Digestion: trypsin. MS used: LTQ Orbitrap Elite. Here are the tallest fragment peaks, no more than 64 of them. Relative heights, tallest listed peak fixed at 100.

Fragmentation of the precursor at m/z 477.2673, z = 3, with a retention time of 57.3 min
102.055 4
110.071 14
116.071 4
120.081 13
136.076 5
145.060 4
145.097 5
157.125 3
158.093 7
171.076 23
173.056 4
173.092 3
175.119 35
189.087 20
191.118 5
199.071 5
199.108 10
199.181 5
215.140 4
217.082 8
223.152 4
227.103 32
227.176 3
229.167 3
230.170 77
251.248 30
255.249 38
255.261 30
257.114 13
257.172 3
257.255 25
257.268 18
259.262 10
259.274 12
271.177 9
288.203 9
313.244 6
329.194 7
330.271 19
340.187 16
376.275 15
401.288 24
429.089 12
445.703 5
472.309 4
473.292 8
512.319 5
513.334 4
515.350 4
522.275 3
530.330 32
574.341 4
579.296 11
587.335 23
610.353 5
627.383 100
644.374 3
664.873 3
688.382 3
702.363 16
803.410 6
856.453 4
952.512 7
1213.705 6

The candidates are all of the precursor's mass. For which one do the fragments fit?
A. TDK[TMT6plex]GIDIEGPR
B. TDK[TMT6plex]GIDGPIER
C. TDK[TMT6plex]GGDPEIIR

Candidate C: TDK[TMT6plex]GGDPEIIR. Matching the b and y ions to the spectrum gives 7 for A, 6 for B and 12 for C.

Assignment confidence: confident
Peak assignments: 627.383 is y5 | 230.170 is whole tag | 175.119 is y1 | 530.330 is y4 | 401.288 is y3 | 587.335 is internal DK[TMT6plex]GG | 189.087 is a2 | 340.187 is internal PEI | 271.177 is y2-NH3 | 288.203 is y2 | 217.082 is b2 | 158.093 is y1-NH3 | 803.410 is b6 | 1213.705 is y9 | 199.071 is b2-H2O | 610.353 is y5-NH3 | 512.319 is y4-H2O | 856.453 is y8 | 102.055 is Imm-E | 472.309 is internal K[TMT6plex]GG | 574.341 is b3 | 688.382 is b5 | 664.873 is y10²⁺